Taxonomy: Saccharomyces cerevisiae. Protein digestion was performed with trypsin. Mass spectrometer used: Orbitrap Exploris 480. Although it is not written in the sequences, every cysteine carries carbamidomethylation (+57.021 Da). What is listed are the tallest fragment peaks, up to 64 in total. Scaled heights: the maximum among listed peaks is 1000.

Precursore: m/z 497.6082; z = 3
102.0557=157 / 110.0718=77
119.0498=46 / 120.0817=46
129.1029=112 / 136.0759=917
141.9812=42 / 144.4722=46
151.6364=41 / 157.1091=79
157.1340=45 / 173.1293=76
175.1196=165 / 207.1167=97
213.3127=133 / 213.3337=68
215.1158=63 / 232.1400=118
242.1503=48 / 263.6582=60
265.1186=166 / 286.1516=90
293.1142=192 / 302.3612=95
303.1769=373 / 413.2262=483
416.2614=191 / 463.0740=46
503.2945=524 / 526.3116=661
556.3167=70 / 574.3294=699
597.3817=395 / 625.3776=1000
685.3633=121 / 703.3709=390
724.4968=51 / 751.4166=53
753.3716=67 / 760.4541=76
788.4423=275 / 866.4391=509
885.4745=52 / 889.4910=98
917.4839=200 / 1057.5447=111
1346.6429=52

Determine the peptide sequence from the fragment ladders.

Given a precursor m/z of 497.6082 and a charge of 3+, the neutral mass equals 1489.803 Da.

y-ion ladder, read starting at the C-terminus, from H2O plus a proton (19.018):
y1 175.1196: +156.1018 = R
y2 232.1400: +57.0204 = G
y3 303.1769: +71.0369 = A
y4 416.2614: +113.0845 = L/I
y5 503.2945: +87.0331 = S
y6 574.3294: +71.0349 = A
y7 703.3709: +129.0415 = E
y8 866.4391: +163.0682 = Y
MH+ - last y ion: 624.37 = unidentified residues

b series (read from the N-terminus; start 1.007, a proton):
b 413.2262: +412.2189 = unidentified residues
b 526.3116: +113.0854 = L/I
b 625.3776: +99.0660 = V
b 788.4423: +163.0647 = Y
b 917.4839: +129.0416 = E

From these steps alone: (412.2189 Da)LVYEASLAGR. Read L as L or I.

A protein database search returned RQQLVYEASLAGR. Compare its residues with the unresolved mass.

412.2189 Da is RQQ, whose residues add up to 412.218.
The peptide's calculated mass is 1489.800 Da.

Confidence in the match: 99%
Fragment assignments: imm E 102.0557, imm Y 136.0759, y1-H2O 157.1091, y1 175.1196, b3 2+ 207.1167, y2-NH3 215.1158, y2 232.1400, int. QL 242.1503, b4 2+ 263.6582, int. YE-CO 265.1186, y3-NH3 286.1516, int. YE 293.1142, y3 303.1769, b3 413.2262, y4 416.2614, y5 503.2945, b4 526.3116, y6-H2O 556.3167, y6 574.3294, a5 597.3817, b5 625.3776, y7-H2O 685.3633, y7 703.3709, b6 788.4423, y8 866.4391, a7 889.4910, b7 917.4839, b9-H2O 1057.5447